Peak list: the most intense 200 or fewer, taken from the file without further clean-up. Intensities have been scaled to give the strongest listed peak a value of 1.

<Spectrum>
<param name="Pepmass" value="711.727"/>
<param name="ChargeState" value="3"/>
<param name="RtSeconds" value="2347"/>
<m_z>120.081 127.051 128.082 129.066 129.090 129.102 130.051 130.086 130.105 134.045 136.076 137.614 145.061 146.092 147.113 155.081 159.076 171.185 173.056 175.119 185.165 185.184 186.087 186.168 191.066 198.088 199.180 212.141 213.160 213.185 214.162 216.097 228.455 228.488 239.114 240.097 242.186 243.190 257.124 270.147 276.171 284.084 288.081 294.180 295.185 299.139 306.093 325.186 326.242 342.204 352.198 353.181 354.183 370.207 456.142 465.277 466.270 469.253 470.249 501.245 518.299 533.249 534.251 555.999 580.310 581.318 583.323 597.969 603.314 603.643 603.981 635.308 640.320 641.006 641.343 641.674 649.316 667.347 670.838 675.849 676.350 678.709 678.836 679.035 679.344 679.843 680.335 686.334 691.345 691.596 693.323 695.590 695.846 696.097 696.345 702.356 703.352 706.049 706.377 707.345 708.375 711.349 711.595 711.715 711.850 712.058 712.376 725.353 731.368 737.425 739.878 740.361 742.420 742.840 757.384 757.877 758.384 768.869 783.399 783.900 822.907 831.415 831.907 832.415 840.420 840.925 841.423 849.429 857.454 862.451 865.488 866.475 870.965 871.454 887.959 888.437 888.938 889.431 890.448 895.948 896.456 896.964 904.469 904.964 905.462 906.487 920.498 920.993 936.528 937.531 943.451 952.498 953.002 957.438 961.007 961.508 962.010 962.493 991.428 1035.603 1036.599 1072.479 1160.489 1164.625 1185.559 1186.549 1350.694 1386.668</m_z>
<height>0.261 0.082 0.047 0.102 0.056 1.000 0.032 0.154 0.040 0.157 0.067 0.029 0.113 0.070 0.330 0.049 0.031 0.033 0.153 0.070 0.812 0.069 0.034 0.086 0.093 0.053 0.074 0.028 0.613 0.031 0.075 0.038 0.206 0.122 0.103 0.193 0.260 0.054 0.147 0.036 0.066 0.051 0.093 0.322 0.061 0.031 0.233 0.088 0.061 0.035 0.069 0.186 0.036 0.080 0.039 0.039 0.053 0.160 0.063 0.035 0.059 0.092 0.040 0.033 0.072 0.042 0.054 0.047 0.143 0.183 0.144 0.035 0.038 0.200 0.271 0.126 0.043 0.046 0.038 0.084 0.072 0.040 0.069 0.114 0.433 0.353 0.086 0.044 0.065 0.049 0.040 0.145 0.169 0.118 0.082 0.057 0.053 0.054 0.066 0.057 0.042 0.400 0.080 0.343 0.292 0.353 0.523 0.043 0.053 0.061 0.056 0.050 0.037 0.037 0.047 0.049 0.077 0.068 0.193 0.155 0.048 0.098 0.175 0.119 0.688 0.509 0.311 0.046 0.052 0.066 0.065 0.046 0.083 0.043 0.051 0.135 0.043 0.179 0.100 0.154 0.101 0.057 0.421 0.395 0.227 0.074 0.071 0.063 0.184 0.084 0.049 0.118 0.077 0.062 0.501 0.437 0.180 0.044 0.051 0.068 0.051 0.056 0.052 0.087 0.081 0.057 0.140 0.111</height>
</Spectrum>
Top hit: VILKNSQGEEVAQRSTVFK - high
Chemical formula: C93H157N27O30 | Calculated mass: 2132.1590 Da | Share of listed intensity explained: 53% | Bond coverage: 14 of 18 | Species: Homo sapiens | Observed mass: 2132.159 Da | Order not shown by the fragments: V1-I2, G8-E9, R14-T16
Peak identities: immonium F at 120.081, y1-18 at 129.102, y1-17 at 130.086, y1-18 13C at 130.105, y1 at 147.113, a2 at 185.165, QG internal at 186.087, a2 13C at 186.168, SQ-18 internal at 198.088, b2 at 213.160, b2 13C at 214.162, SQ internal at 216.097, LK internal at 242.186, LK internal 13C at 243.190, y2-18 at 276.171, y2 at 294.180, y2 13C at 295.185, b3 at 326.242, y9^2+ at 518.299, y16^3+ at 603.314, y17^3+ at 641.006, y17^3+ 13C at 641.343, y17^3+ 13C2 at 641.674, y12-17^2+ at 667.347, y12^2+ at 675.849, y12^2+ 13C at 676.350, prec-17^3+ at 706.049, prec-17^3+ 13C at 706.377, y13-17^2+ at 731.368, y6 at 737.425, y13^2+ at 739.878, y14^2+ at 783.399, y14^2+ 13C at 783.900, y15-18^2+ at 831.415, y15-17^2+ at 831.907, y15-17^2+ 13C at 832.415, y15^2+ at 840.420, y15^2+ 13C at 840.925, y15^2+ 13C2 at 841.423, b16-17^2+ at 862.451, y7 at 865.488, b16^2+ at 870.965, y16-17^2+ at 895.948, y16-17^2+ 13C at 896.456, y16-17^2+ 13C2 at 896.964, y16^2+ at 904.469, y16^2+ 13C at 904.964, y16^2+ 13C2 at 905.462, b17^2+ at 920.498, b17^2+ 13C at 920.993, y8 at 936.528, y8 13C at 937.531, b9-17 at 952.498, y17^2+ at 961.007, y17^2+ 13C at 961.508, y17^2+ 13C2 at 962.010, y9 at 1035.603, y9 13C at 1036.599, y10 at 1164.625, y12 at 1350.694

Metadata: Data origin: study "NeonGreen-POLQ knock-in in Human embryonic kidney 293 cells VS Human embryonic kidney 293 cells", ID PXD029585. organism=Homo sapiens. Recorded for this sample: strain: HEK-293T; material: nuclear extract; extract: mNeonGreen-Trap immunoprecipitation. The peptides result from digestion with trypsin. Instrument = Orbitrap Exploris 480; fragmentation = HCD.